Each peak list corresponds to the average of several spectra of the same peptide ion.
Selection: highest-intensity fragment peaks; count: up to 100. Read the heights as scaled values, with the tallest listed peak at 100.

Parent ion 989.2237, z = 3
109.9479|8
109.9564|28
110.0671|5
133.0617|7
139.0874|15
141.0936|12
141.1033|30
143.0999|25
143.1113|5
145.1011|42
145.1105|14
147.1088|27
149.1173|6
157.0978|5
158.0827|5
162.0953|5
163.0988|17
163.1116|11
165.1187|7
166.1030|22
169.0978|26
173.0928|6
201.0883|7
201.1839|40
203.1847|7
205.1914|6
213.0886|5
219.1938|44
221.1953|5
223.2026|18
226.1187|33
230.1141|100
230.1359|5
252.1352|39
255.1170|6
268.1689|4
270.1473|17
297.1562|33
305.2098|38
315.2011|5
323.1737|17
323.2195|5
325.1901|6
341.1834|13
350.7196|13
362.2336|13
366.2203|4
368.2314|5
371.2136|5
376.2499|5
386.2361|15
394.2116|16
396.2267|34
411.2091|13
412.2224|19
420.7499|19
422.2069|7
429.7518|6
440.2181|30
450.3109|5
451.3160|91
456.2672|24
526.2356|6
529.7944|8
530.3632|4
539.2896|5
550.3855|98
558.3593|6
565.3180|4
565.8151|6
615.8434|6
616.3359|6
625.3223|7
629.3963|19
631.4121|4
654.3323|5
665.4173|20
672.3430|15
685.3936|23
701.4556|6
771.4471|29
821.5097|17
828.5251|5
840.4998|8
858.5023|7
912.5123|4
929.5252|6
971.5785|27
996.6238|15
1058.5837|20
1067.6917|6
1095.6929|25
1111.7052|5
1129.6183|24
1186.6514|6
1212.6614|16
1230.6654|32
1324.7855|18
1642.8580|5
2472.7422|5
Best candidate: [+304.2054]-GPVAAASAEATPATAAPVAK[+304.2054]PQAVPN
Estimated confidence: firm, 99%
Modified residues: an iTRAQ 8-plex tag on the N-terminus and an iTRAQ 8-plex tag on K20; Monoisotopic mass: 2964.6494 Da; Intensity explained: 20%; Cleavages seen: 12 of 25; Organism: Escherichia coli
Fragment annotation:
y1	133.0617
y2-NH3	213.0886
y2	230.1141
tag ion	305.2098
b1	362.2336
a3	530.3632
b3	558.3593
y6	625.3223
b4	629.3963
b7-H2O	840.4998
b7	858.5023
b8	929.5252
b9	1058.5837
b10	1129.6183
b11-H2O	1212.6614
b11	1230.6654
y10	1324.7855

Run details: The sample originates from Escherichia coli. Spectra were acquired by HCD fragmentation.